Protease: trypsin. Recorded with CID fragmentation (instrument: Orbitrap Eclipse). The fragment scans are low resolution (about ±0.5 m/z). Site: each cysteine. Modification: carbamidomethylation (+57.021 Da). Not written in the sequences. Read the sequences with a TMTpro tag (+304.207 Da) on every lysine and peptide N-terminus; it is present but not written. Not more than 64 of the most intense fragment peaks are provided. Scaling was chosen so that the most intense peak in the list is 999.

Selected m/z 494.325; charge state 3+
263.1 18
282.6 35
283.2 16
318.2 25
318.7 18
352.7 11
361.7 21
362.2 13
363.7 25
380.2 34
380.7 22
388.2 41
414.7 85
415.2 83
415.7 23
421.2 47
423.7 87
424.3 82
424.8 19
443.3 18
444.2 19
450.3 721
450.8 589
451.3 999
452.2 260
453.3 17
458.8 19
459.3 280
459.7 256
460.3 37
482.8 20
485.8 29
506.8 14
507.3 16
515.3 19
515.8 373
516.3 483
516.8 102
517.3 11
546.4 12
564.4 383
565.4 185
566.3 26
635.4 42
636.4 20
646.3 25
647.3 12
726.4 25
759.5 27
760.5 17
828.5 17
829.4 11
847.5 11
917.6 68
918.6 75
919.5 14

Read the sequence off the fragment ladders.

With a charge of 3+, the precursor at m/z 494.325 amounts to 1479.953 Da as a neutral molecule.

y series, read from the C-terminus, starting from water plus a proton (19.018):
y1 451.3: +432.3 = K(+304.21)
y2 564.4: +113.1 = L/I
y3 635.4: +71.0 = A
From the last y ion to the whole peptide (MH+): 845.6 = an unresolved gap

Stepping through the b ions from the N-terminus, beginning from a proton (1.007):
b(n) 646.3: +645.3 = an unresolved gap
b(n) 759.5: +113.2 = L/I
b(n) 917.6: +158.1 = tentatively A + S, or G + T, order unknown
Between the last b ion and the whole peptide (MH+ - H2O): 545.3 = tentatively K(+304.21) + L/I, order unknown

The complement of y 635.4 lies 87.1 from b 759.5: S

Sequence with mass gaps: [gap 645.3]LSALK. Leu and Ile weigh the same, so both are written L.

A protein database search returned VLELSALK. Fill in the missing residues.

Gap 645.3 -> [+304.2071]-VLE (645.402)
The whole peptide comes to 1479.952 Da, against 1479.953 measured.

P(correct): 99%
Explained peaks: 282.6 (y2++) | 318.2 (y3++) | 361.7 (y4++) | 380.2 (b4++) | 414.7 (b5-H2O++) | 423.7 (b5++) | 450.3 (b6-H2O++) | 451.3 (y1+) | 452.2 (y1+ M+1) | 459.3 (b6++) | 516.3 (b7++) | 564.4 (y2+) | 565.4 (y2+ M+1) | 635.4 (y3+) | 636.4 (y3+ M+1) | 646.3 (b3+) | 647.3 (b3+ M+1) | 759.5 (b4+) | 760.5 (b4+ M+1) | 917.6 (b6+)